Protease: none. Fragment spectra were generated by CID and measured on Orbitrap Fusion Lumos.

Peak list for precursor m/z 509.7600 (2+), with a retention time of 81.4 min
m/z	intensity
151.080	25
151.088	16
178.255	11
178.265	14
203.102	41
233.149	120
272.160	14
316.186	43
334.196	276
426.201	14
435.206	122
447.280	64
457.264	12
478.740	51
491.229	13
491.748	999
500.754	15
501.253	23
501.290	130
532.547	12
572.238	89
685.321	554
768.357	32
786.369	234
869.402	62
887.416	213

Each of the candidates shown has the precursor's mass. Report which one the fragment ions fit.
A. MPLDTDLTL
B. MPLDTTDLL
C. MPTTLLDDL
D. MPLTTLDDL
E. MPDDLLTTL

Option E, MPDDLLTTL. b and y ion matches: 3 for A, 1 for B, 1 for C, 1 for D and 7 for E.

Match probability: 99%
Ion assignments: 203.102 [internal-TT], 233.149 [y2], 316.186 [y3-H2O], 334.196 [y3], 447.280 [y4], 500.754 [prec-H2O(2+)], 572.238 [b5], 685.321 [b6], 768.357 [b7-H2O], 786.369 [b7], 869.402 [b8-H2O], 887.416 [b8]